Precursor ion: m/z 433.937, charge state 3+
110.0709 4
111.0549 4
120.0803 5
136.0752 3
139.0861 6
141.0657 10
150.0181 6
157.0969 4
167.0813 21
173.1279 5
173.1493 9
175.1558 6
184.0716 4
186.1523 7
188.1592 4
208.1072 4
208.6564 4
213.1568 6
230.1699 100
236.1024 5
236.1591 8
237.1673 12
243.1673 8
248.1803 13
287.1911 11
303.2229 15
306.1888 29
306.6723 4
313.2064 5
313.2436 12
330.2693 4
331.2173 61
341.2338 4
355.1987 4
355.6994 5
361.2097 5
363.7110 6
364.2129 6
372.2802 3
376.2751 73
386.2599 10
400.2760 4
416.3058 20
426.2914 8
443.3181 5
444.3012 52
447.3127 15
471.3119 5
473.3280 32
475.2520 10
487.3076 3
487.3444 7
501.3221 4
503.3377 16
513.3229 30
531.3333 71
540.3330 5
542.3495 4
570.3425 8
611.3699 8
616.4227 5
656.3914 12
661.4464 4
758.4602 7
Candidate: [+229.1629]-GLAALDGPK[+229.1629]
Posterior probability: 95%
PTMs: a TMT 6/10/11-plex tag on the N-terminus and a TMT 6/10/11-plex tag on K9
Chemical formula: C53[13C]8H104N12[15N]2O16
Explained intensity: 34%
Protein: Cytochrome P450 4X1 (CYP4X1, Q8N118)
Position in protein: 124-132
Organism: Homo sapiens
Precursor neutral mass: 1298.789 Da
Stretches of unproven order: L5-G7
Fragment annotation: 376.2751 is y1, 473.3280 is y2, 237.1673 is y2 2+, 758.4602 is y5, 287.1911 is b1, 400.2760 is b2, 471.3119 is b3, 542.3495 is b4, 513.3229 is y3-NH3, 372.2802 is a2, 443.3181 is a3, 230.1699 is intact tag

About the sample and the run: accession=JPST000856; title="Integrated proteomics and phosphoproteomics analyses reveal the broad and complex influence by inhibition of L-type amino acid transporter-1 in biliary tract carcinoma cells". Species sampled: Homo sapiens. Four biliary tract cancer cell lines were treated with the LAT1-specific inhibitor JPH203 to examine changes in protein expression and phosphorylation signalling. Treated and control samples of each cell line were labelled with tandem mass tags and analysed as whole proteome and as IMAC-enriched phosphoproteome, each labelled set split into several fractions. The sample: strain: HuCCT1; material: biliary tract cancer cells; extract: IMAC phosphopeptide enrichment. Digest: trypsin. The mass spectrometer was Q Exactive.